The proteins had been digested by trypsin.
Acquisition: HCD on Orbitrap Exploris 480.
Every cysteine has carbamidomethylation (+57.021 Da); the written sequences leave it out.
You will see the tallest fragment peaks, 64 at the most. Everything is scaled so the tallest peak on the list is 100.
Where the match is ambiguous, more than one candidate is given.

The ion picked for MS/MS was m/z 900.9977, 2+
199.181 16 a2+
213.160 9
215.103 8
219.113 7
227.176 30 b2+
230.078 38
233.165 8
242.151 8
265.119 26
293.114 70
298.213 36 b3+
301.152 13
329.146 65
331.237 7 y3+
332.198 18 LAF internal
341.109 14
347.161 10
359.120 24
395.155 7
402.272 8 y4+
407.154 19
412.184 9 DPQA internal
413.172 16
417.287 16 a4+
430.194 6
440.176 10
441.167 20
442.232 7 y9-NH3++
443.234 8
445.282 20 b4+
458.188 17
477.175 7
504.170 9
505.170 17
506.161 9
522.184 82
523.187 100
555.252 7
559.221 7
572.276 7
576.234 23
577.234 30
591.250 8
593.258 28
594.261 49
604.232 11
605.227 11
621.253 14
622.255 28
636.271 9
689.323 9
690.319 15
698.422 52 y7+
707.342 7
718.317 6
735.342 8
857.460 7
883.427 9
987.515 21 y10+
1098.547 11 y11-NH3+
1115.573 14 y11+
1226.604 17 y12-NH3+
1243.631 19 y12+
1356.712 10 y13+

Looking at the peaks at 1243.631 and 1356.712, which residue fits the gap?
A gap of 113.081 fits leucine or isoleucine (L/I), residue mass 113.084.

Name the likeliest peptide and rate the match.
#1 ILAFIQQSSDPQAAALK (prob. 99%)

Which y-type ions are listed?
y3, y4, y7, y10, y11, y12 and y13.